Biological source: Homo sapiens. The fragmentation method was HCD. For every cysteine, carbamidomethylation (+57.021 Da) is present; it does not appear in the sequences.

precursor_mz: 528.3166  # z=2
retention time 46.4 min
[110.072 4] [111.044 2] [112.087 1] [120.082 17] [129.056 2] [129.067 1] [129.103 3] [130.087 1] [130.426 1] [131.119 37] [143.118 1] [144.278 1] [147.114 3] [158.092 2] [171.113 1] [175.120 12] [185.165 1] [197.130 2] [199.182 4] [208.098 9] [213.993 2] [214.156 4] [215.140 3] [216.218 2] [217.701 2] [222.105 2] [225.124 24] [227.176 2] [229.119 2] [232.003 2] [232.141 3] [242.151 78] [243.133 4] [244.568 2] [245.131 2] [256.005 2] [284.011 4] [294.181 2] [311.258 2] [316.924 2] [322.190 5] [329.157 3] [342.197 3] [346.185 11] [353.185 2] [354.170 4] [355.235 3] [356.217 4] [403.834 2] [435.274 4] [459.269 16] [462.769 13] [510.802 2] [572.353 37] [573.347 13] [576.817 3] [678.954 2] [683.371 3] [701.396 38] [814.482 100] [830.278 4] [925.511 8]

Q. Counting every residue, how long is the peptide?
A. Peptide length = 9 residues.

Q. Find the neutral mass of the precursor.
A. The neutral mass is 1054.619 Da, from (m/z − 1.00728) × 2.

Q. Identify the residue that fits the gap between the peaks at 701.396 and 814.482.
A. The interval measures 113.086 and matches leucine or isoleucine (L/I), residue mass 113.084.

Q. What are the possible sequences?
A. LQLELINGR
Match probability: 99%

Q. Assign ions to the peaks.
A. {"112.087": "imm. R-NH3", "158.092": "y1-NH3", "175.120": "y1", "199.182": "LI-CO internal", "214.156": "a2", "215.140": "LE-CO internal", "225.124": "b2-NH3", "227.176": "LI internal", "232.141": "y2", "242.151": "b2", "243.133": "LE internal", "329.157": "y3-NH3", "342.197": "y6-H2O^2", "346.185": "y3", "355.235": "b3", "356.217": "LEL internal", "459.269": "y4", "462.769": "y8-H2O^2", "572.353": "y5", "701.396": "y6", "814.482": "y7", "925.511": "y8-NH3"}